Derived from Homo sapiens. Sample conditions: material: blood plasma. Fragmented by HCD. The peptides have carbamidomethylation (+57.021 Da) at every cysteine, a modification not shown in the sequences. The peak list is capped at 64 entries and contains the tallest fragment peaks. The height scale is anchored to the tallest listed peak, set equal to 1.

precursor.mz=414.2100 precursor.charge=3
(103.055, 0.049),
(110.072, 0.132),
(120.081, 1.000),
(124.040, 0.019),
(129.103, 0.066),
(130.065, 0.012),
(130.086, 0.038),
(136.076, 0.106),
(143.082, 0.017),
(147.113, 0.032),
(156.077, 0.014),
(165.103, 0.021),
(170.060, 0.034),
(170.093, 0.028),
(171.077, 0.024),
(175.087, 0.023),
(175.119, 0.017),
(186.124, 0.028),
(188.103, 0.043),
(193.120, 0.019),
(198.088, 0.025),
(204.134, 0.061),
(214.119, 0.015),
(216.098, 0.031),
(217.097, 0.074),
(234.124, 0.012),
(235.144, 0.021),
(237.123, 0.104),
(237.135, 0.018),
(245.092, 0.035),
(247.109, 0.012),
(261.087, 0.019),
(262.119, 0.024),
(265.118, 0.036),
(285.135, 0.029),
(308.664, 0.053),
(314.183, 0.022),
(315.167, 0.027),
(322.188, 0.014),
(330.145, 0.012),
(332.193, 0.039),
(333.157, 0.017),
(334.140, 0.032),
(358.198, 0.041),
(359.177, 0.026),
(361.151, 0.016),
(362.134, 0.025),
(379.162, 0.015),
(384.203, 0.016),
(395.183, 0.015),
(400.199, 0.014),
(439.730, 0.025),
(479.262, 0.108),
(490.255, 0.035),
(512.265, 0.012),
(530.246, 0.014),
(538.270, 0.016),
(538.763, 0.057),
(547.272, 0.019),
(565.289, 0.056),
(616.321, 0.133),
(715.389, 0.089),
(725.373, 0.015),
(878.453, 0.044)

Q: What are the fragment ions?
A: [(147.113, "y1"), (204.134, "y2"), (332.193, "y3"), (479.262, "y4"), (616.321, "y5"), (308.664, "y5++"), (715.389, "y6"), (358.198, "y6++"), (878.453, "y7"), (439.730, "y7++"), (490.255, "y8++"), (547.272, "y9++"), (262.119, "b2"), (129.103, "y1-H2O"), (130.086, "y1-NH3"), (186.124, "y2-H2O"), (314.183, "y3-H2O"), (315.167, "y3-NH3"), (538.270, "y9-H2O++"), (538.763, "y9-NH3++"), (245.092, "b2-NH3"), (234.124, "a2"), (188.103, "internal-NT-CO"), (198.088, "internal-NT-H2O"), (216.098, "internal-NT"), (237.123, "internal-TY-CO"), (237.135, "internal-VH"), (247.109, "internal-TY-H2O"), (265.118, "internal-TY"), (285.135, "internal-HF"), (333.157, "internal-FQG"), (361.151, "internal-NTY-H2O"), (379.162, "internal-NTY"), (384.203, "internal-VHF"), (400.199, "internal-YVH"), (512.265, "internal-VHFQ"), (110.072, "immonium H"), (120.081, "immonium F"), (136.076, "immonium Y")]

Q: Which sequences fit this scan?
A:
* FNTYVHFQGK, secure

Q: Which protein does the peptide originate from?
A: Angiotensinogen (AGT, P01019), residues 269 to 278.

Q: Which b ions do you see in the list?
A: b2.

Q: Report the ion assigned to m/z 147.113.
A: The signal at m/z 147.113 is annotated y1: the last residue (K), charge 1+.